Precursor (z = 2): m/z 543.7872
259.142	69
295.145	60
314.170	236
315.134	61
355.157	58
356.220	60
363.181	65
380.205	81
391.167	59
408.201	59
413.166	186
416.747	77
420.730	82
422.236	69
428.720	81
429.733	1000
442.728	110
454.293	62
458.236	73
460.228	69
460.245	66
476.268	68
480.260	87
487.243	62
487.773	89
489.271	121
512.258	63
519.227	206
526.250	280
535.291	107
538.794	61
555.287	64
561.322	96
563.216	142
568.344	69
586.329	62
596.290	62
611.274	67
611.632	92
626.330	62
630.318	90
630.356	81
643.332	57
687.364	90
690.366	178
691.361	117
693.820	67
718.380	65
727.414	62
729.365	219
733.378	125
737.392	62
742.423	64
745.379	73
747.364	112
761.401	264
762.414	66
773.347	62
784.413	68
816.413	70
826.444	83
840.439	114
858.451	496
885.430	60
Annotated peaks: y5 at 561.322; y6 +E at 690.366; y7 +A at 761.401; y8 +P at 858.451; y8 2+ at 429.733; b5 at 526.250; y8-H2O at 840.439; y8-H2O 2+ at 420.730; PAED internal at 413.166
Ranking: {"DIPAEDIVSK": "90%"}
Modifications: none; Molecular formula: C47H79N11O18; Calculated mass: 1085.5605 Da; Precursor error: -0.6 ppm; Measured neutral mass: 1085.560 Da

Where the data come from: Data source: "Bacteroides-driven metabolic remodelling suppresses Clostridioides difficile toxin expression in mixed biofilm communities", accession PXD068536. Taxonomy: Phocaeicola dorei CL02T00C15. Sample details: strain: CL02T00C15; medium: SAB+ broth. Cleaved with trypsin. Acquired on timsTOF Pro.